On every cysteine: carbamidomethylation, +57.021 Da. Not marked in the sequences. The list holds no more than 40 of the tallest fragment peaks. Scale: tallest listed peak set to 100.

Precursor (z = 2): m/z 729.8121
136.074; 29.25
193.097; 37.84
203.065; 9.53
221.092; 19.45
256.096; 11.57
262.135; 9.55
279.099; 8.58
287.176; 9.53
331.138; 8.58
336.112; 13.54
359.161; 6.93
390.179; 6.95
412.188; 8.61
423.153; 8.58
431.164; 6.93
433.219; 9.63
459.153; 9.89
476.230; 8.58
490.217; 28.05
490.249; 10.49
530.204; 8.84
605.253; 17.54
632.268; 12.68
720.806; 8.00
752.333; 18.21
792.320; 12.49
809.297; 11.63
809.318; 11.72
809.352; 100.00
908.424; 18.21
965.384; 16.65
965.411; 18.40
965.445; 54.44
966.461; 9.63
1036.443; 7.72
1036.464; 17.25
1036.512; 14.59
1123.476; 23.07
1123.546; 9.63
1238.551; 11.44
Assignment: GYDSAGVGFDGGNDK (99%)
Calculated mass: 1457.6059 Da
Bonds covered: 9 of 14
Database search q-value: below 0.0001
Protein: Glutamine--fructose-6-phosphate aminotransferase [isomerizing] 1 (GFPT1, Q06210)
Protein positions: 34-48
Protein's organism: Homo sapiens
Precursor neutral mass: 1457.610 Da
Residues whose order the peaks leave open: G1-Y2, D3-S4, G11-N13, D14-K15
Peaks accounted for:
mz,ion
136.074,Y immonium
193.097,a2
203.065,int DS
221.092,b2
262.135,y2
279.099,int YD
359.161,y3-NH3
423.153,b4
490.217,y5
605.253,y6
632.268,b7-H2O
720.806,p-H2O^2
752.333,y7
792.320,y8-NH3
809.352,y8
908.424,y9
965.445,y10
1036.464,y11
1238.551,y13

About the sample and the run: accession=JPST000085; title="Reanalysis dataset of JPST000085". The sample analysed here came from Homo sapiens. Sample conditions: strain: 585A1 induced pluripotent stem cell line; material: cells. The sample was digested using trypsin. MS/MS acquired on TripleTOF 5600.